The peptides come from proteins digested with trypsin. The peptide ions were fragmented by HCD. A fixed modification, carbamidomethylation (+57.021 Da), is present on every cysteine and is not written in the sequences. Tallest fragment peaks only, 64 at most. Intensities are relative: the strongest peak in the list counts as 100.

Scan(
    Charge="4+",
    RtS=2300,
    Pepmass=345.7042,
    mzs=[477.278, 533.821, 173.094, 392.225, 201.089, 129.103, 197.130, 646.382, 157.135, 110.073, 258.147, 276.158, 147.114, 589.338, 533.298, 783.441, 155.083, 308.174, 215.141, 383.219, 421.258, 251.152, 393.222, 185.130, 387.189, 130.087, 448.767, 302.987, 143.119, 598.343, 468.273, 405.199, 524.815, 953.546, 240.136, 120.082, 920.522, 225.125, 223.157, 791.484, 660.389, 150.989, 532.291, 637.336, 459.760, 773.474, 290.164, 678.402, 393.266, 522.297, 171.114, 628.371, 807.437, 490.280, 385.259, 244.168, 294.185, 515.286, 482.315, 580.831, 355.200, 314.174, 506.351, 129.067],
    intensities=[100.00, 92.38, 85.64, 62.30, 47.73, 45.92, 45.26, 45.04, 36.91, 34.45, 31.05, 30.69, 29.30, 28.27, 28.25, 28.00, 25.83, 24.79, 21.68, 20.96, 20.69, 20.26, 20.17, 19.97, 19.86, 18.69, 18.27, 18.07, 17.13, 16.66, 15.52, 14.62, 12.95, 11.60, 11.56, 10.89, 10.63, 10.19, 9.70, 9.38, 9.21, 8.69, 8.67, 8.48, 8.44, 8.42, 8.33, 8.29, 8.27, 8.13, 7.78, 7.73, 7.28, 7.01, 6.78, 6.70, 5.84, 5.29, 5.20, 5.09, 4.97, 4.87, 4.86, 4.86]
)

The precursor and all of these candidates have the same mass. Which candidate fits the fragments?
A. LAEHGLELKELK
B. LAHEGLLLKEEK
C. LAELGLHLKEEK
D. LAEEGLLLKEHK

C, which is LAELGLHLKEEK.

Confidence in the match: 99%
Ion assignments: {"147.114": "y_1", "276.158": "y_2", "405.199": "y_3", "533.298": "y_4", "646.382": "y_5", "783.441": "y_6", "392.225": "y_6++", "448.767": "y_7++", "953.546": "y_8", "477.278": "y_8++", "533.821": "y_9++", "598.343": "y_10++", "185.130": "b_2", "314.174": "b_3", "129.103": "y_1-H2O", "130.087": "y_1-NH3", "258.147": "y_2-H2O", "387.189": "y_3-H2O", "515.286": "y_4-H2O", "628.371": "y_5-H2O", "383.219": "y_6-H2O++", "468.273": "y_8-H2O++", "524.815": "y_9-H2O++", "589.338": "y_10-H2O++", "157.135": "a_2", "143.119": "LG-CO internal", "171.114": "LG internal", "173.094": "AE-CO internal", "201.089": "AE internal", "223.157": "LH-CO internal", "251.152": "LH internal", "308.174": "GLH internal", "421.258": "LGLH internal", "110.073": "imm. H"}